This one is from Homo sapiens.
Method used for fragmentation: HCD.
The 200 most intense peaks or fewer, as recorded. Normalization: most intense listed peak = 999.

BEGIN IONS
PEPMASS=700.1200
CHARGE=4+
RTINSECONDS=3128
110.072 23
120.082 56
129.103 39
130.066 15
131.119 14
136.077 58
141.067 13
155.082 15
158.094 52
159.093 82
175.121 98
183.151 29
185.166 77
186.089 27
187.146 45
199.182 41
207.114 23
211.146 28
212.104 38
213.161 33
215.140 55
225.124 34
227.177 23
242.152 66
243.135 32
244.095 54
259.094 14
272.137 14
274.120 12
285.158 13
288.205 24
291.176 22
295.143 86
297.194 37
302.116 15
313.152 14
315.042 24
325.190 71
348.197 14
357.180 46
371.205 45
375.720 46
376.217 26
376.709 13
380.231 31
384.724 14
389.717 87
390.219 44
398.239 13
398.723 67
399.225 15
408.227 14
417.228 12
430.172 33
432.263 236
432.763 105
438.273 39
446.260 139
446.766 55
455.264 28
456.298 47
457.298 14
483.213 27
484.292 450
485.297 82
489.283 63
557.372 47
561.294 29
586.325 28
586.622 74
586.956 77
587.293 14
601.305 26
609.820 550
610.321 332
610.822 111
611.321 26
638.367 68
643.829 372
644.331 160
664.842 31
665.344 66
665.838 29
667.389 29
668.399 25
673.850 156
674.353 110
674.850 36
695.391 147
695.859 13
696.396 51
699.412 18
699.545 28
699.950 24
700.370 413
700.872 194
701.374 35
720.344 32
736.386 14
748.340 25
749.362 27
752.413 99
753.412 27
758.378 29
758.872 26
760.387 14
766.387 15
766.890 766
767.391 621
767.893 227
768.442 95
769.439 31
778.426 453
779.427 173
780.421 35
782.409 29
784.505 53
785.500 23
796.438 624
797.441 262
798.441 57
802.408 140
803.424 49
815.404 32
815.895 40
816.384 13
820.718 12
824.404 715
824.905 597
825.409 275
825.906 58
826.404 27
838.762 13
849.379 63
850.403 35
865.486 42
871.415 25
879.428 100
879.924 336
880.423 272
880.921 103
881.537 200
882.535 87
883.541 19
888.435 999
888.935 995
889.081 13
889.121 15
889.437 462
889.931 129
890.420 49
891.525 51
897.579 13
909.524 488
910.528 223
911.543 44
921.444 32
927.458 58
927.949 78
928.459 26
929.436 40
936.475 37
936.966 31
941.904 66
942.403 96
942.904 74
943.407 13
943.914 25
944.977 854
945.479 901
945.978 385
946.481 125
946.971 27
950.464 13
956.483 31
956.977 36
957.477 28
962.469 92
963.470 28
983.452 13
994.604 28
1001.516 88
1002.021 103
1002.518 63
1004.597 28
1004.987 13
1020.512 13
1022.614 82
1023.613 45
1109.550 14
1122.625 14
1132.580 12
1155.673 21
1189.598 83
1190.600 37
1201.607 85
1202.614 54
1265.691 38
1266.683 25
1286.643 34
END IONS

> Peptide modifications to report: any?
No modification to report.

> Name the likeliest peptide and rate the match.
RDVLPGGTIIQDWQPYRPSESNLR [0.99]

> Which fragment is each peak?
mz,ion
136.08,immonium Y
155.08,int PG
158.09,y1-NH3+
159.09,immonium W
175.12,y1+
183.15,int LP-CO
185.17,int VL-CO
187.15,int TI-CO
199.18,int II-CO
211.15,int LP
212.10,int PGG
213.16,int VL
215.14,int TI
227.18,int II
242.15,int IQ
244.10,int QD
272.14,b2+
274.12,int DW-CO
288.21,y2+
291.18,b5++
302.12,int DW
313.15,int PGGT
325.19,int LPGG
348.20,b7++
357.18,int IQD
371.21,b3+
389.72,b8-H2O++
390.22,b8-H2O++ M+1
398.72,b8++
399.23,b8++ M+1
417.23,int PYR
430.17,int QDW
446.26,b9-H2O++
446.77,b9-H2O++ M+1
455.26,b9++
456.30,a4+
457.30,a4+ M+1
484.29,b4+
485.30,b4+ M+1
489.28,y4+
561.29,y9++
601.31,y5-NH3+
609.82,y10++
610.32,y10++ M+1
610.82,y10++ M+2
611.32,y10++ M+3
638.37,b6+
664.84,y11-H2O++
673.85,y11++
674.35,y11++ M+1
674.85,y11++ M+2
695.39,b7+
695.86,precursor-NH3++++
696.40,b7+ M+1
758.38,y12-NH3++
758.87,y12-NH3++ M+1
766.89,y12++
767.39,y12++ M+1
767.89,y12++ M+2
768.44,a8+
769.44,a8+ M+1
778.43,b8-H2O+
779.43,b8-H2O+ M+1
796.44,b8+
797.44,b8+ M+1
798.44,b8+ M+2
802.41,y7+
815.40,y13-H2O++
815.90,y13-NH3++
824.40,y13++
824.91,y13++ M+1
825.41,y13++ M+2
825.91,y13++ M+3
879.43,y14-H2O++
879.92,y14-NH3++
880.42,y14-NH3++ M+1
880.92,y14-NH3++ M+2
888.44,y14++
888.94,y14++ M+1
889.44,y14++ M+2
909.52,b9+
910.53,b9+ M+1
944.98,y15++
945.48,y15++ M+1
945.98,y15++ M+2
946.48,y15++ M+3
1001.52,y16++
1002.02,y16++ M+1
1002.52,y16++ M+2
1004.60,b10-H2O+
1022.61,b10+
1023.61,b10+ M+1
1189.60,b21-H2O++
1201.61,y10-NH3+
1202.61,y10-NH3+ M+1
1265.69,b12+
1266.68,b12+ M+1

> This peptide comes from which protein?
Probable N-acetyltransferase 16 (NAT16, Q8N8M0), residues 234 to 257.

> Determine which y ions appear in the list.
y1, y2, y4, y7, y9, y10, y11, y12, y13, y14, y15 and y16.

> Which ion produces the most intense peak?
The ion at m/z 888.435 is y14++, corresponding to the last 14 residues (QDWQPYRPSESNLR), charge 2+.